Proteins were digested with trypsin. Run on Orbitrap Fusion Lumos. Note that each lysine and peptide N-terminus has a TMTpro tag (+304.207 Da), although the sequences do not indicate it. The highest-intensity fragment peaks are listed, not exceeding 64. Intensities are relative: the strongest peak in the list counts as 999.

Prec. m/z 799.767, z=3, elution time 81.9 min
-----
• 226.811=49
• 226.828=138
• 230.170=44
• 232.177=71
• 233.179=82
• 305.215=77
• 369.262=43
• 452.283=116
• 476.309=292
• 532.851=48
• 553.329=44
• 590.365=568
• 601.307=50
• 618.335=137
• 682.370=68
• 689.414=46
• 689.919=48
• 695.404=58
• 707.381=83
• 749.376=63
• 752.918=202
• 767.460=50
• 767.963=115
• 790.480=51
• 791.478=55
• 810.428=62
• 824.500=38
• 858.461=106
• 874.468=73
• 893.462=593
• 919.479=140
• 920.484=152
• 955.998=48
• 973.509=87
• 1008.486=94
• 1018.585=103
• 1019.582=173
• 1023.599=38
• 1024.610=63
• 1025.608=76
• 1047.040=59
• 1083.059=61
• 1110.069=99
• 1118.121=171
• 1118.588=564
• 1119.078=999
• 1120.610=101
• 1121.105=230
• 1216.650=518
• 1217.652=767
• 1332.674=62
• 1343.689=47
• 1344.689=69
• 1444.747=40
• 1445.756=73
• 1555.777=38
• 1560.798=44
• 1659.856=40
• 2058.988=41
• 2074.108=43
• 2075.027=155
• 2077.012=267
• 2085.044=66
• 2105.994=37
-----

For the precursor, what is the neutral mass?
Taking the proton mass 1.00728 off the m/z and then multiplying by 3 gives 2396.279 Da.

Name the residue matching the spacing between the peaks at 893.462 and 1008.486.
Subtraction gives 115.024, which matches the residue mass of aspartate (D) (115.027).

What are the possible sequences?
  FTEGAFKDWGYQLAR | firm, 99%

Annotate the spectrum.
707.38 y6, 893.46 y7, 1008.49 y8, 858.46 y12++, 973.51 y14++, 452.28 b1, 553.33 b2, 682.37 b3, 810.43 b5, 695.40 b7++, 752.92 b8++, 874.47 b10++, 956.00 b11++, 305.22 cleaved tag
Probable co-eluting peptide: KVDIDPTVGLMPFQAR [z=3] - 618.34 y5, 749.38 y6, 919.48 y8, 1216.65 y11